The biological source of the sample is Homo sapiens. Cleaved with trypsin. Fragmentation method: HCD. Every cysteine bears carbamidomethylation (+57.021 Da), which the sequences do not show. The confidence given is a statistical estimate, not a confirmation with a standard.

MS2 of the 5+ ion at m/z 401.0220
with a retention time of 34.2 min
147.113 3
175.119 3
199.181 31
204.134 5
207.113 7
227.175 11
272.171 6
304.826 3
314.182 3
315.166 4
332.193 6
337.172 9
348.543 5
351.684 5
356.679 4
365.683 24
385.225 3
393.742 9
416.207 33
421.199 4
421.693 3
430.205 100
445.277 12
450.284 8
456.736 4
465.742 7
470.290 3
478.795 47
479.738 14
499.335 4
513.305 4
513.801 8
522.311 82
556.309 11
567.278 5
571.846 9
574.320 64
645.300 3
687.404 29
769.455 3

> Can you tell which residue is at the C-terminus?
That is arginine (R).

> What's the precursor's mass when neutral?
2000.074 Da. Working: subtract the proton mass 1.00728 from the m/z, then multiply by 5.

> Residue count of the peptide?
Number of residues: 18.

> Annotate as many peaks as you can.
m/z 175.119: y1
m/z 272.171: y2
m/z 499.335: y4
m/z 393.742: y6++
m/z 450.284: y7++
m/z 478.795: y8++
m/z 522.311: y9++
m/z 348.543: y9+++
m/z 571.846: y10++
m/z 337.172: b6++
m/z 365.683: b7++
m/z 430.205: b8++
m/z 479.738: b9++
m/z 769.455: y6-NH3
m/z 385.225: y6-NH3++
m/z 513.305: y9-H2O++
m/z 513.801: y9-NH3++
m/z 356.679: b7-H2O++
m/z 421.199: b8-H2O++
m/z 421.693: b8-NH3++

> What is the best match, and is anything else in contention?
RSRSGEGEVSGLMRKVPR
Match probability: 0.99

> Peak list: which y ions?
y1, y2, y4, y6, y7, y8, y9 and y10.

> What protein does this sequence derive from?
Transcription intermediary factor 1-beta (TRIM28, Q13263), residues 470 to 487.

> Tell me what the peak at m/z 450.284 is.
At m/z 450.284 the ion is y7++, which denotes the last 7 residues (LMRKVPR), charge 2+.